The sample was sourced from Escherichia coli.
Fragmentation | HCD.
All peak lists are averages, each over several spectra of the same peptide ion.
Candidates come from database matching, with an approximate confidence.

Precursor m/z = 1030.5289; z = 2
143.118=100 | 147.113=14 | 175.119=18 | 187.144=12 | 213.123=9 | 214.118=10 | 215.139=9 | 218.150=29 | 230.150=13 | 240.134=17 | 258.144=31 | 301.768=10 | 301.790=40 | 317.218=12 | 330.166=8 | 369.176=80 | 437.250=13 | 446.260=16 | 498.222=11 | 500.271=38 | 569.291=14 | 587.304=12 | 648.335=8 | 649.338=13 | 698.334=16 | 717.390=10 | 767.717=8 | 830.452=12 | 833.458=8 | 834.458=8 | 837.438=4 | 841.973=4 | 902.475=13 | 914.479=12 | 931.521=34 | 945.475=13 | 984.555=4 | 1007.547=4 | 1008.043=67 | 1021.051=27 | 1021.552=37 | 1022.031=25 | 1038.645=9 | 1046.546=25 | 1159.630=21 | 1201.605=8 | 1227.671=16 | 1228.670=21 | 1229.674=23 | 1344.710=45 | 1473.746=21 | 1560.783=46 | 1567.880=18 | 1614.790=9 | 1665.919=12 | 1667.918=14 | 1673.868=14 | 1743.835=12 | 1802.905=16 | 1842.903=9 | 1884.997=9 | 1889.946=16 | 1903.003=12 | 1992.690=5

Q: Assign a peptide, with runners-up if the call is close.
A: (cam)-ISELSEGQIDTLRDEVAK (99%)

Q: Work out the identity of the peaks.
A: {"143.118": "a1", "147.113": "y1", "187.144": "int. TL-CO", "215.139": "int. TL", "218.150": "y2", "230.150": "a2", "240.134": "b2-H2O", "258.144": "b2", "317.218": "y3", "330.166": "int. SEL", "369.176": "b3-H2O", "446.260": "y4", "500.271": "b4", "569.291": "b5-H2O", "587.304": "b5", "698.334": "b6-H2O", "717.390": "y6", "837.438": "y15++", "931.521": "y8", "945.475": "y17++", "1046.546": "y9", "1159.630": "y10", "1344.710": "y12", "1473.746": "y13", "1560.783": "y14", "1614.790": "b14", "1673.868": "y15", "1743.835": "b15", "1802.905": "y16", "1842.903": "b16", "1889.946": "y17"}

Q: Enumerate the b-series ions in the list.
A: b2, b4, b5, b14, b15 and b16.

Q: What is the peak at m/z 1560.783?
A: Assignment for m/z 1560.783: y14, i.e. the last 14 residues (SEGQIDTLRDEVAK), charge 1+.

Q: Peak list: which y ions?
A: y1, y2, y3, y4, y6, y8, y9, y10, y12, y13, y14, y15, y16 and y17.

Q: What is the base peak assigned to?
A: The ion a1 accounts for m/z 143.118: the first residue (I), charge 1+, minus CO.